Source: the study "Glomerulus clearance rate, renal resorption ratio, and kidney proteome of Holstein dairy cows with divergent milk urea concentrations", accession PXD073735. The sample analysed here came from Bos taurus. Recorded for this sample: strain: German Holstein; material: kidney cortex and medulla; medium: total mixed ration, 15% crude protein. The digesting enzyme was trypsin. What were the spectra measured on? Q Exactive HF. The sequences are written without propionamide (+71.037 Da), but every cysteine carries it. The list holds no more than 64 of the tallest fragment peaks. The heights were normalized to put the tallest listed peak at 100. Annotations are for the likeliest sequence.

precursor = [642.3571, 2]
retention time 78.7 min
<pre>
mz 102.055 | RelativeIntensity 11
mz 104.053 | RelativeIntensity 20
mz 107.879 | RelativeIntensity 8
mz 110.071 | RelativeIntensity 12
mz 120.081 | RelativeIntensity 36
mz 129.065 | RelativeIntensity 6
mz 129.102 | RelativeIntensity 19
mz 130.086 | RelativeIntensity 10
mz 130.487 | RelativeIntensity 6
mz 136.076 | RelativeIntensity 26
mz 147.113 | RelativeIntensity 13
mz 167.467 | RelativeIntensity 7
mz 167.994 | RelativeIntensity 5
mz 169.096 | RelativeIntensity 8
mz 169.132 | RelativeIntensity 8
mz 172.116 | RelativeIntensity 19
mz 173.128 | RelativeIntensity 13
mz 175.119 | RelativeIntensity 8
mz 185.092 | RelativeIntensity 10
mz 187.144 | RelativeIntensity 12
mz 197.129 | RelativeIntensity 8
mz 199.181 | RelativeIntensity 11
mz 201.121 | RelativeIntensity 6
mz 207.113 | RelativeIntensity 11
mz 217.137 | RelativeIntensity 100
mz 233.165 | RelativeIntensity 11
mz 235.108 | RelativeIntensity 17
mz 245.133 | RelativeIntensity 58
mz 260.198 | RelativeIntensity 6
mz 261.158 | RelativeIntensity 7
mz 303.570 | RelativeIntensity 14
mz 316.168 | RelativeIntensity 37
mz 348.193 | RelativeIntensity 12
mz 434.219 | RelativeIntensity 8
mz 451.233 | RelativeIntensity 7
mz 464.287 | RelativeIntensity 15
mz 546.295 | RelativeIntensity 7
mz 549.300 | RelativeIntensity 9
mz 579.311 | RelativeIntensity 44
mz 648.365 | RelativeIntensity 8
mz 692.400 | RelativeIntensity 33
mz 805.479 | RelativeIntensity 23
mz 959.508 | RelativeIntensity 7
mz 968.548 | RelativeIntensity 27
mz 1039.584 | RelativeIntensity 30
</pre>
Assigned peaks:
mz,ion
147.113,y1
260.198,y2
464.287,y4
579.311,y5
692.400,y6
805.479,y7
968.548,y8
1039.584,y9
245.133,b2
316.168,b3
129.102,y1-H2O
130.086,y1-NH3
217.137,a2
207.113,internal AY-CO
233.165,internal FI-CO
235.108,internal AY
261.158,internal FI
348.193,internal LAY
104.053,imm. M
120.081,imm. F
136.076,imm. Y
Best match: MLAYLIN[Deamidated]GFIK
Conf.: high
PTMs: deamidation on N7
Molecular formula: C62H98N12O15S
Precursor error: +0.1 ppm
Matched intensity: 72%
Bond coverage: 8 of 10
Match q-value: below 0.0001
Source protein: VPS35 endosomal protein-sorting factor-like (VPS35L, A0ABI0NJF3)
Organism: Bos taurus
Neutral mass: 1282.700 Da
Residues the ladder does not order: M1-L2, G8-F9